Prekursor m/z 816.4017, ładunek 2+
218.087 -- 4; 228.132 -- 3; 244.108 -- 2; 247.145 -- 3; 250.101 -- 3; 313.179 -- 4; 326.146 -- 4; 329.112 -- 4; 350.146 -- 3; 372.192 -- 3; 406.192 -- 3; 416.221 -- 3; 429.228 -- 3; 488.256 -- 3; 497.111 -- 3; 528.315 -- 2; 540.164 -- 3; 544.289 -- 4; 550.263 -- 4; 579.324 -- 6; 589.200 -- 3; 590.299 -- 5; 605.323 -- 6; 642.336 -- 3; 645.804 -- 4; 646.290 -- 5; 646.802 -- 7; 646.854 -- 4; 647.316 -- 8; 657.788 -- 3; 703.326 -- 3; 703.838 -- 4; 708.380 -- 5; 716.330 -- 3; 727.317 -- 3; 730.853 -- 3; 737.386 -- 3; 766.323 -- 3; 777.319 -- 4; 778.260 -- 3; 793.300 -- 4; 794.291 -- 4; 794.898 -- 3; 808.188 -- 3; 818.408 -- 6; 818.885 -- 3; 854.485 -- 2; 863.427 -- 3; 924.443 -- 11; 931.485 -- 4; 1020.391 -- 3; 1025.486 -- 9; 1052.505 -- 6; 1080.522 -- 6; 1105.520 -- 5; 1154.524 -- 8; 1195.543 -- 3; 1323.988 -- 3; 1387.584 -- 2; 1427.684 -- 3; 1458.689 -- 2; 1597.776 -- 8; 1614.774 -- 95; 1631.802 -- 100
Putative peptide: QVLHETGFSTELDR - 90%
Modifications: none
Elemental formula: C70H110N20O25
Theoretical neutral mass: 1630.7951 Da
Matched intensity: 33%
Cleavages seen: 5 of 13
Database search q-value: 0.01
Protein: Hydrocephalus-inducing protein (Hydin, Q80W93)
Protein positions: 1671-1684
Protein's organism: Mus musculus
Precursor neutral mass: 1630.789 Da
Order taken from the database: Q1-V2, G7-R14
Peak assignments:
924.443  y8
1025.486  y9
1154.524  y10
646.290  y11²⁺
228.132  b2
708.380  b6
703.326  y6-NH3
590.299  b5-NH3
1631.802  precursor

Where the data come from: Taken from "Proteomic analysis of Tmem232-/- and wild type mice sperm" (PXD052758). Species: Mus musculus. The sample: material: sperm from caudal epididymis; time: 8 weeks old; multiplexed genotypes: Tmem232 knockout and wild type. Proteins were subjected to digestion with trypsin. Which instrument? timsTOF Pro. Processing: isotope clusters collapsed and converted to charge 1; other peaks left as measured.